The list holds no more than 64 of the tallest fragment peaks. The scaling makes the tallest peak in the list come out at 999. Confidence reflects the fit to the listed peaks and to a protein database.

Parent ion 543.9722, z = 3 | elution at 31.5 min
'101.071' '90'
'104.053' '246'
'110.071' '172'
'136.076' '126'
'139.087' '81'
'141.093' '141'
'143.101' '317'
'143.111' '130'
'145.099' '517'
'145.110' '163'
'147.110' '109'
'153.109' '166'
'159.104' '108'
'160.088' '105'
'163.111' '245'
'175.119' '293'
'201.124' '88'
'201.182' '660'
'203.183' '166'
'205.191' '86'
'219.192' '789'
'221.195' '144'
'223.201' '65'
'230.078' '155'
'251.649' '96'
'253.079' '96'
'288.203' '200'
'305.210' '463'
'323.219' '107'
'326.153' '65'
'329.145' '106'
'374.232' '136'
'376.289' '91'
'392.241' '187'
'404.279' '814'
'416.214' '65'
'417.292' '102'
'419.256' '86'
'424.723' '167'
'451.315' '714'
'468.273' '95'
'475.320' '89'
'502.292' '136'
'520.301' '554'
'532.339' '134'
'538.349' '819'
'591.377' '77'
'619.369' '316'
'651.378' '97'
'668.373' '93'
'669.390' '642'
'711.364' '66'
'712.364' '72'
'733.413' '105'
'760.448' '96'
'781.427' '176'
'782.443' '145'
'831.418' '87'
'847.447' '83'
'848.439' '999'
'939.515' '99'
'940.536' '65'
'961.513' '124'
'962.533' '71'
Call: (itraq8)-SQVNDIMSK(itraq8), secure
Monoisotopic mass: 1628.9017 Da
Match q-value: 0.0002
Taxon: Penaeus vannamei
Neutral mass: 1628.895 Da
What each peak is: 101.071 -> Q immonium, 104.053 -> M immonium, 305.210 -> whole tag, 329.145 -> internal VND, 392.241 -> b1, 451.315 -> y1, 502.292 -> b2-18, 520.301 -> b2, 538.349 -> y2, 591.377 -> a3, 619.369 -> b3, 651.378 -> y3-18, 669.390 -> y3, 733.413 -> b4, 831.418 -> b5-17, 848.439 -> b5, 961.513 -> b6

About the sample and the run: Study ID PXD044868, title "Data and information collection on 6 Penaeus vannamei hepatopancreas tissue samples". Source organism: Penaeus vannamei. Conditions of this sample: material: hepatopancreas; treatment: white spot syndrome virus infection; time: 12 h post infection. The protein sample was treated with trypsin for digestion. Instrument used: Q Exactive HF.